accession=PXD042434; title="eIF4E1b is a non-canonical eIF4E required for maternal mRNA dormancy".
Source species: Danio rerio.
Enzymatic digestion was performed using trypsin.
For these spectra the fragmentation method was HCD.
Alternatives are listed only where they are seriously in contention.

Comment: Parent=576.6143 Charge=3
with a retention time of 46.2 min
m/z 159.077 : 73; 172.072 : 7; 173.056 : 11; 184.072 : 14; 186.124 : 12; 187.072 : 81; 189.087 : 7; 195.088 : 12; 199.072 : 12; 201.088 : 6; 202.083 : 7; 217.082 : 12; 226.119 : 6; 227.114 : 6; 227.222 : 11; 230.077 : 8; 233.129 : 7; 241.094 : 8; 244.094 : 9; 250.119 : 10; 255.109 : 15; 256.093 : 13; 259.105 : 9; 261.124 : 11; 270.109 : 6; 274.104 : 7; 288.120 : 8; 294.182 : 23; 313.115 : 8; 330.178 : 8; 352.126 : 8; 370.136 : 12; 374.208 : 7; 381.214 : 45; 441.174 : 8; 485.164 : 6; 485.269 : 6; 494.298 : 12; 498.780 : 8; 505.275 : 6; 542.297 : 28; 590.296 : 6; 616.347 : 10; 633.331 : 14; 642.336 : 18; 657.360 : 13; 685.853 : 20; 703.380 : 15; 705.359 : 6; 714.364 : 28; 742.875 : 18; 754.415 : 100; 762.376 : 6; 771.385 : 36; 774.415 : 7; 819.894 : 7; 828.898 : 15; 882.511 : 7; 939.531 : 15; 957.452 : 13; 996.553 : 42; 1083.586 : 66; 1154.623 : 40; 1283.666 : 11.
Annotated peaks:
754.415: y6+
187.072: b2+
159.077: a2+
1083.586: y10+
381.214: y3+
996.553: y9+
1154.623: y11+
771.385: y16++
542.297: y10++
714.364: y14++
294.182: y2+
685.853: y13++
742.875: y15++
642.336: y12++
939.531: y8+
828.898: y17++
184.072: GGS-H2O internal
633.331: y12-H2O++
256.093: GSE-H2O internal
657.360: y5+
217.082: SE internal
199.072: SE-H2O internal
494.298: y4+
186.124: GK internal
173.056: DG internal
261.124: PY internal
1283.666: y12+
259.105: GGGS internal
244.094: b3+
330.178: SGGK internal
230.077: DGG internal
288.120: SEA internal
498.780: y9++
882.511: y7+
819.894: y17-H2O++
274.104: GSE internal
202.083: GGS internal
374.208: PYI internal
189.087: SE-CO internal
172.072: GGG internal
233.129: PY-CO internal
705.359: y14-H2O++
201.088: EA internal
270.109: SEA-H2O internal
762.376: y16-H2O++
Top candidate: ADGGGSEASGGKPYISFK
Posterior probability: 0.99
Competing matches: -
Chemical formula: C75H114N20O27
Precursor mass error: +2.8 ppm
Matched intensity: 84%
Bond coverage: 16 of 17
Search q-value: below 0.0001
Taxon: Danio rerio
Measured neutral mass: 1726.821 Da